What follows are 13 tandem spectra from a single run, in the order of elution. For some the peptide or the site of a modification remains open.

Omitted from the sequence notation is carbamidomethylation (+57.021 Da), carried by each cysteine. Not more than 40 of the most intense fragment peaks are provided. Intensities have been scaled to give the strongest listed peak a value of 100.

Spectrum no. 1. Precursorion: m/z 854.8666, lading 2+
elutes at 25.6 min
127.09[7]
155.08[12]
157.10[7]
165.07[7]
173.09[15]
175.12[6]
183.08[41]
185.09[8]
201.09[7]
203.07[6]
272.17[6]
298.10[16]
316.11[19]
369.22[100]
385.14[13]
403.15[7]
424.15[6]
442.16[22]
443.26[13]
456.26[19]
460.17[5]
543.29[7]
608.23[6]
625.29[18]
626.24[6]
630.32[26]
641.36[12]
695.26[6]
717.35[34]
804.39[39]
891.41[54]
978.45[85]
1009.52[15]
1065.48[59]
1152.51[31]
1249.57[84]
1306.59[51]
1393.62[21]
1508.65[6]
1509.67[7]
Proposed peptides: {"(+42.01)-ASDSGPSSSSSSSSSPPR": 0.85}
Theoretical neutral mass: 1707.7184 Da; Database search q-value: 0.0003; Residues the ladder does not order: A1-S2
Interpreted peaks: 127.09 -> GP-CO internal, 155.08 -> GP internal, 157.10 -> PS-CO internal, 173.09 -> a2, 175.12 -> y1, 183.08 -> b2-H2O, 185.09 -> PS internal, 201.09 -> b2, 203.07 -> SD internal, 272.17 -> y2, 298.10 -> b3-H2O, 316.11 -> b3, 369.22 -> y3, 385.14 -> b4-H2O, 403.15 -> b4, 442.16 -> b5-H2O, 456.26 -> y4, 460.17 -> b5, 543.29 -> y5, 625.29 -> y13^2, 626.24 -> b7-H2O, 630.32 -> y6, 717.35 -> y7, 804.39 -> y8, 891.41 -> y9, 978.45 -> y10, 1065.48 -> y11, 1152.51 -> y12, 1249.57 -> y13, 1306.59 -> y14, 1393.62 -> y15, 1508.65 -> y16

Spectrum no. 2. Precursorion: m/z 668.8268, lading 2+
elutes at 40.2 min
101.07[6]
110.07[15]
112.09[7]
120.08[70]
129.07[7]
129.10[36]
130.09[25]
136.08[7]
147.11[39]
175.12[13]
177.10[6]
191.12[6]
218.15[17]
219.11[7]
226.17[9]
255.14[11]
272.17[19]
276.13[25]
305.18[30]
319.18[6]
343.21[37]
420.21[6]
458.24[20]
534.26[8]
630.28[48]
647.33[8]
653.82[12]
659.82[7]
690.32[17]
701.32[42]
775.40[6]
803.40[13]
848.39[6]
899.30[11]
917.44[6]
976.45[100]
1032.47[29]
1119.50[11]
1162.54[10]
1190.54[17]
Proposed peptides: {"(+26.02)-SREYQLNDSAK": 0.60}
Interpreted peaks: 101.07 -> imm. Q, 112.09 -> imm. R-NH3, 129.10 -> y1-H2O, 130.09 -> y1-NH3, 136.08 -> imm. Y, 147.11 -> y1, 218.15 -> y2, 305.18 -> y3, 420.21 -> y4, 534.26 -> y5, 647.33 -> y6, 659.82 -> parent-H2O^2, 690.32 -> b5, 775.40 -> y7, 803.40 -> b6, 917.44 -> b7, 1032.47 -> b8, 1119.50 -> b9, 1162.54 -> a10, 1190.54 -> b10

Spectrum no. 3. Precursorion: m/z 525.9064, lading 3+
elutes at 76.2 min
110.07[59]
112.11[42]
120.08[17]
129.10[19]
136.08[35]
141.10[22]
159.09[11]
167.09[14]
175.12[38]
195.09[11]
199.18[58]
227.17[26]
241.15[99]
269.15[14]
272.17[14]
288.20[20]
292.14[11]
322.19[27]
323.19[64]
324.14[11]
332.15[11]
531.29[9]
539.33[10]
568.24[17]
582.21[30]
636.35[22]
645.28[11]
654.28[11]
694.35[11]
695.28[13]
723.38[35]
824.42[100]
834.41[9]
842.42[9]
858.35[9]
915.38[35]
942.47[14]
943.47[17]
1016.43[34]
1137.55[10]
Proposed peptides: {"(+26.02)-ELPGHTGYLSCCR": 0.85}
Theoretical neutral mass: 1574.6970 Da; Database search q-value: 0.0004; Residues the ladder does not order: E1-L2, P3-H5, Y8-L9, S10-C12
Interpreted peaks: 110.07 -> imm. H, 136.08 -> imm. Y, 175.12 -> y1, 241.15 -> a2, 269.15 -> b2, 292.14 -> PGH internal, 568.24 -> y9-H2O^2, 582.21 -> y4, 645.28 -> y11-H2O^2, 654.28 -> y11^2, 858.35 -> y6, 915.38 -> y7, 1016.43 -> y8

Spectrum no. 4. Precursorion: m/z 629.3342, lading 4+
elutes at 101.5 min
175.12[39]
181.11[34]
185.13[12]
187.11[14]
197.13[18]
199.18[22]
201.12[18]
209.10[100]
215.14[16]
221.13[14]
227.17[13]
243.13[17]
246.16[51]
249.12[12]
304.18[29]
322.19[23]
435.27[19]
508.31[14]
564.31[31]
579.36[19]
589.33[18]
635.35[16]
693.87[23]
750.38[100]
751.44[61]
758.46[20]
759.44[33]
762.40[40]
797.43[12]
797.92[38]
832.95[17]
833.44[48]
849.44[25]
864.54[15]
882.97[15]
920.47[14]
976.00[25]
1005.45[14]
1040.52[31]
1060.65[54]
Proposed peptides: {"HALLEADVAAHQDRIDGITIQ(+0.98)AR": 0.95}
Theoretical neutral mass: 2513.2986 Da; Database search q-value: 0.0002; Residues the ladder does not order: H1-A2, Q12-D16, G17-I18, T19-Q21
Interpreted peaks: 175.12 -> y1, 181.11 -> a2, 185.13 -> AL internal, 197.13 -> IT-H2O internal, 199.18 -> LL-CO internal, 209.10 -> b2, 215.14 -> IT internal, 227.17 -> LL internal, 243.13 -> LE internal, 246.16 -> y2, 304.18 -> b3-H2O, 322.19 -> b3, 435.27 -> b4, 564.31 -> b5, 589.33 -> y5, 635.35 -> b6, 693.87 -> y12^2, 750.38 -> b7, 759.44 -> y7, 762.40 -> y13^2, 797.92 -> y14^2, 833.44 -> y15^2, 849.44 -> b8, 882.97 -> y16^2, 920.47 -> b9, 976.00 -> y18^2, 1040.52 -> y19^2

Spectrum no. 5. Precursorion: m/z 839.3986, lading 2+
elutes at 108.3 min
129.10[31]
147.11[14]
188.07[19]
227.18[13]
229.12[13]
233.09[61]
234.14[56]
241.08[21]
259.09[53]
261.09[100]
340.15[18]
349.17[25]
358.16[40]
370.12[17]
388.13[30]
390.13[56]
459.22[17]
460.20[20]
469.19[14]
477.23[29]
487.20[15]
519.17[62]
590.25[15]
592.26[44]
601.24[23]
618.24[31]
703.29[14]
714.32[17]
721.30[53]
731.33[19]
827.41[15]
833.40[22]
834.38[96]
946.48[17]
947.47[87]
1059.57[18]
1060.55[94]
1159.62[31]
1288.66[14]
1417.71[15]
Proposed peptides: {"MEEEVLLLEDQN(+0.98)SK": 0.99}
Theoretical neutral mass: 1676.7815 Da; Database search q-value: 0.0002; Residues the ladder does not order: M1-E2
Interpreted peaks: 129.10 -> y1-H2O, 147.11 -> y1, 227.18 -> LL internal, 229.12 -> EV internal, 233.09 -> a2, 234.14 -> y2, 241.08 -> EE-H2O internal, 259.09 -> EE internal, 261.09 -> b2, 340.15 -> EEV-H2O internal, 349.17 -> y3, 358.16 -> EEV internal, 370.12 -> EEE-H2O internal, 388.13 -> EEE internal, 390.13 -> b3, 459.22 -> y4-H2O, 460.20 -> y4-NH3, 477.23 -> y4, 487.20 -> EEEV internal, 519.17 -> b4, 590.25 -> a5, 592.26 -> y5, 618.24 -> b5, 703.29 -> y6-H2O, 721.30 -> y6, 731.33 -> b6, 834.38 -> y7, 947.47 -> y8, 1060.55 -> y9, 1159.62 -> y10, 1288.66 -> y11, 1417.71 -> y12

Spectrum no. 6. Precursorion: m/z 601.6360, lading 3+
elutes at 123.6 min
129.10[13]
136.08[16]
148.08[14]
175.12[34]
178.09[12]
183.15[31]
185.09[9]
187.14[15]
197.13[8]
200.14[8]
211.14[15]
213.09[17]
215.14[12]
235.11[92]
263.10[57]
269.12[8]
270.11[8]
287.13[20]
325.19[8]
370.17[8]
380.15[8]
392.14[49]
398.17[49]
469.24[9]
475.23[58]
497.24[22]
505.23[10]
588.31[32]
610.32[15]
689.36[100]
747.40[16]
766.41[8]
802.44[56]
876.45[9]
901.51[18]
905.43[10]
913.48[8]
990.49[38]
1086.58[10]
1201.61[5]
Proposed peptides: {"(+42.01)-GYELPDGQVITIGNER": 0.85}
Theoretical neutral mass: 1801.8846 Da; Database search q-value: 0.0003; Residues the ladder does not order: G1-Y2, G7-Q8, G13-E15
Interpreted peaks: 136.08 -> imm. Y, 175.12 -> y1, 183.15 -> LP-CO internal, 185.09 -> PD-CO internal, 187.14 -> IT-CO internal, 197.13 -> IT-H2O internal, 211.14 -> LP internal, 213.09 -> PD internal, 215.14 -> IT internal, 235.11 -> a2, 263.10 -> b2, 270.11 -> PDG internal, 287.13 -> y2-NH3, 392.14 -> b3, 398.17 -> PDGQ internal, 475.23 -> y4, 497.24 -> PDGQV internal, 505.23 -> b4, 588.31 -> y5, 610.32 -> PDGQVI internal, 689.36 -> y6, 802.44 -> y7, 901.51 -> y8, 1086.58 -> y10, 1201.61 -> y11

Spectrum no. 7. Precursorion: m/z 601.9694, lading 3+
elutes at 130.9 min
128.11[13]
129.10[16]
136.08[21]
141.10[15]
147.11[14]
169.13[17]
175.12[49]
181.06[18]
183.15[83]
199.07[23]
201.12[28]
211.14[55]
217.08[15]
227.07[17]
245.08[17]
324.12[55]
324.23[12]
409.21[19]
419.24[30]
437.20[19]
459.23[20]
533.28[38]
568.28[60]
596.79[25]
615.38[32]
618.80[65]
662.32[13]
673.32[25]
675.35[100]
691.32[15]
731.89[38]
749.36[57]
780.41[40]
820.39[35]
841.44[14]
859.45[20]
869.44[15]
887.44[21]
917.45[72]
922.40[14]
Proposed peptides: no peptide assigned

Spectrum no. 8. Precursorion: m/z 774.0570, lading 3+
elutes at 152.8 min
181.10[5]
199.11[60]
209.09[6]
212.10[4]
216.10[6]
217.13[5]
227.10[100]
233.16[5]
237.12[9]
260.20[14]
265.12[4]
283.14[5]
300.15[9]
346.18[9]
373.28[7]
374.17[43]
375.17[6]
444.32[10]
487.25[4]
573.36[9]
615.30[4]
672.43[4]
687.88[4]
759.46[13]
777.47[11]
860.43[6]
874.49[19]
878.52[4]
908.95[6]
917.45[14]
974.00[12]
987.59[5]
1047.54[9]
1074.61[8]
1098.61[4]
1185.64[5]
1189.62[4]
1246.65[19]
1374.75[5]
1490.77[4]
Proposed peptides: {"(+26.02)-EAFLNTEDKGDSLDSVEALIK": 0.90}
Theoretical neutral mass: 2319.1482 Da; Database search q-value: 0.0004; Residues the ladder does not order: E1-A2, T6-D8, S12-L13, I20-K21
Interpreted peaks: 199.11 -> a2, 209.09 -> b2-H2O, 216.10 -> NT internal, 227.10 -> b2, 260.20 -> y2, 300.15 -> VEA internal, 346.18 -> a3, 373.28 -> y3, 374.17 -> b3, 444.32 -> y4, 487.25 -> b4, 573.36 -> y5, 672.43 -> y6, 687.88 -> y13^2, 759.46 -> y7, 860.43 -> y16^2, 874.49 -> y8, 908.95 -> y17-NH3^2, 917.45 -> y17^2, 974.00 -> y18^2, 1047.54 -> y19^2, 1074.61 -> y10, 1189.62 -> y11, 1246.65 -> y12, 1374.75 -> y13

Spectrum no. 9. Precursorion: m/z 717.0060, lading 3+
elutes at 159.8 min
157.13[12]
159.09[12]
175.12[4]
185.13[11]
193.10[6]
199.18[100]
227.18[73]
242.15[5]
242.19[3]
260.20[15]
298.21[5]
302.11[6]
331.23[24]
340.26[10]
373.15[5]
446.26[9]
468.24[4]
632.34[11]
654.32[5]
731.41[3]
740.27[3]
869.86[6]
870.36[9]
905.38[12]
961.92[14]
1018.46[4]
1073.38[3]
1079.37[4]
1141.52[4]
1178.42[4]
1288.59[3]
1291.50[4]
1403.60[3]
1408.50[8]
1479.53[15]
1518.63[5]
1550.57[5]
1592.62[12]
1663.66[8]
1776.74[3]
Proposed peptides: unidentified

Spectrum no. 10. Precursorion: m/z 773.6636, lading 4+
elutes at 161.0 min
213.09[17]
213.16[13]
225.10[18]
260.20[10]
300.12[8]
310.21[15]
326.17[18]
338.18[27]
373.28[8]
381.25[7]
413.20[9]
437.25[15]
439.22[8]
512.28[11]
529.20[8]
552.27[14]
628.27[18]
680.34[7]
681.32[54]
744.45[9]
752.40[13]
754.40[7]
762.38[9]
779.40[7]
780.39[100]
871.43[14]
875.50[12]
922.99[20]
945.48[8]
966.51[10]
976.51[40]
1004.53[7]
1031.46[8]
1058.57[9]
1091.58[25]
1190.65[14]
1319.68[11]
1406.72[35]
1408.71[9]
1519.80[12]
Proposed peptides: {"SHLVN(+0.98)EVPVLASPDLLSEVSEMKQDLIK": 0.98}
Theoretical neutral mass: 3090.6159 Da; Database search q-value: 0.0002; Residues the ladder does not order: S1-H2, L10-A11, P13-L15, K23-D25, I27-K28
Interpreted peaks: 213.09 -> PD internal, 213.16 -> LV internal, 225.10 -> b2, 260.20 -> y2, 300.12 -> SPD internal, 310.21 -> PVL internal, 326.17 -> EVP internal, 338.18 -> b3, 373.28 -> y3, 381.25 -> PVLA internal, 413.20 -> SPDL internal, 437.25 -> b4, 439.22 -> b8^2, 552.27 -> b5, 681.32 -> b6, 744.45 -> y6, 752.40 -> a7, 762.38 -> b7-H2O, 780.39 -> b7, 875.50 -> y7, 922.99 -> y16^2, 966.51 -> y17^2, 976.51 -> b9, 1004.53 -> y8, 1058.57 -> y19^2, 1091.58 -> y9, 1190.65 -> y10, 1319.68 -> y11, 1406.72 -> y12, 1519.80 -> y13

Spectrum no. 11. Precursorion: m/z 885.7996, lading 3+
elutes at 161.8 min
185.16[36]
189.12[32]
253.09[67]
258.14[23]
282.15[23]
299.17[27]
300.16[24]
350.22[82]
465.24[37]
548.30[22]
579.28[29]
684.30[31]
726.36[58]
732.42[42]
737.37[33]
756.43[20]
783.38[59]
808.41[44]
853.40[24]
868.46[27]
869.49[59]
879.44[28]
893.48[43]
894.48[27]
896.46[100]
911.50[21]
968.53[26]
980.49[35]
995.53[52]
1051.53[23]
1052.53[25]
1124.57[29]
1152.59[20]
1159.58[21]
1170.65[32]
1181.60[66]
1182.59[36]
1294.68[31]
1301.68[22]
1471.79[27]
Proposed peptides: {"GEIIAKQGGGGAGGSVPGIERMGP(+15.99)GIDR at M+3": 0.10, "GEIIAKQGGGGAGGSVP(+15.99)GIERMGPGIDR at M+3": 0.10, "GEIIAKQGGGGAGGSVPGIERM(+15.99)GPGIDR at M+3": 0.05}
The site of the modification is ambiguous.
Interpreted peaks under the best match: 282.15 -> b3-H2O, 300.16 -> b3, 868.46 -> b20^2, 893.48 -> b10-H2O, 894.48 -> b10-NH3, 911.50 -> b10, 968.53 -> b11, 1159.58 -> y10

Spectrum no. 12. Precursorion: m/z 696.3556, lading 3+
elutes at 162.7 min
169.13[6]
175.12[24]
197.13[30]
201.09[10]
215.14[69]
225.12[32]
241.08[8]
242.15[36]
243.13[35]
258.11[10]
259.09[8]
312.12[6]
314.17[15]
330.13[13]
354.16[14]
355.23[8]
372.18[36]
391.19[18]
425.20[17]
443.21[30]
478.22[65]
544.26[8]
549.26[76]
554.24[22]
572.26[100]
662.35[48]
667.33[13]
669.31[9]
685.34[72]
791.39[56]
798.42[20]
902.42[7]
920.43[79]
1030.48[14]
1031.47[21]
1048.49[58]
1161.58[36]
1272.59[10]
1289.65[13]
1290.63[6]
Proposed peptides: {"(+42.01)-SLEAEILQLQEELASSER": 0.85}
Theoretical neutral mass: 2086.0430 Da; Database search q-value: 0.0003; Residues the ladder does not order: S1-L2, S16-E17
Interpreted peaks: 175.12 -> y1, 201.09 -> EA internal, 215.14 -> a2, 225.12 -> b2-H2O, 241.08 -> EE-H2O internal, 242.15 -> LQ internal, 243.13 -> b2, 258.11 -> QE internal, 259.09 -> EE internal, 312.12 -> EAE-H2O internal, 314.17 -> LEA internal, 330.13 -> EAE internal, 354.16 -> b3-H2O, 355.23 -> ILQ internal, 372.18 -> b3, 391.19 -> y3, 425.20 -> b4-H2O, 443.21 -> b4, 478.22 -> y4, 544.26 -> a5, 549.26 -> y5, 554.24 -> b5-H2O, 572.26 -> b5, 662.35 -> y6, 667.33 -> b6-H2O, 685.34 -> b6, 791.39 -> y7, 798.42 -> b7, 902.42 -> y8-H2O, 920.43 -> y8, 1030.48 -> y9-H2O, 1031.47 -> y9-NH3, 1048.49 -> y9, 1161.58 -> y10

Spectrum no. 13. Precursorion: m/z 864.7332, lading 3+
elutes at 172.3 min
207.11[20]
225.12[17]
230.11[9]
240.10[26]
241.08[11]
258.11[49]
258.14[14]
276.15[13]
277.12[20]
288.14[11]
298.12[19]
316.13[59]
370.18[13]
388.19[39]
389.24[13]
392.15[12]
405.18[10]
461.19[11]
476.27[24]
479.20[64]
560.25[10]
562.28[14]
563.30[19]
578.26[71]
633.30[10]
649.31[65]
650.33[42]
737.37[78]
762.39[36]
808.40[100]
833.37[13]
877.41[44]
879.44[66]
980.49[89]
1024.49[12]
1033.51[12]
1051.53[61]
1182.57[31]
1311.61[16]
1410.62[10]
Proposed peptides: {"(+42.01)-LCYVALDFEQEMATAASSSSLEK": 0.90}
Theoretical neutral mass: 2591.1771 Da; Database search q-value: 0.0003; Residues the ladder does not order: L1-C2, E9-Q10, E22-K23
Interpreted peaks: 230.11 -> AAS internal, 240.10 -> EQ-H2O internal, 258.11 -> EQ internal, 258.14 -> y2-H2O, 276.15 -> y2, 277.12 -> FE internal, 288.14 -> a2, 298.12 -> b2-H2O, 316.13 -> b2, 389.24 -> y3, 392.15 -> DFE internal, 405.18 -> FEQ internal, 461.19 -> b3-H2O, 476.27 -> y4, 479.20 -> b3, 560.25 -> b4-H2O, 563.30 -> y5, 578.26 -> b4, 633.30 -> y6-NH3, 649.31 -> b5, 650.33 -> y6, 737.37 -> y7, 762.39 -> b6, 808.40 -> y8, 877.41 -> b7, 879.44 -> y9, 980.49 -> y10, 1024.49 -> b8, 1033.51 -> y11-H2O, 1051.53 -> y11, 1182.57 -> y12, 1311.61 -> y13, 1410.62 -> b11

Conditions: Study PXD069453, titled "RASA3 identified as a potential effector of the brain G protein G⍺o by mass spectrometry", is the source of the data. organism=Mus musculus. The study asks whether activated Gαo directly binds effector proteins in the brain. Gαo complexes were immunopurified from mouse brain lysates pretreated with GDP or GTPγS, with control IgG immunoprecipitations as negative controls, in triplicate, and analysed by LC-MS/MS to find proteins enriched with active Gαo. The protein sample was treated with trypsin for digestion. The spectra were recorded on Q Exactive Plus.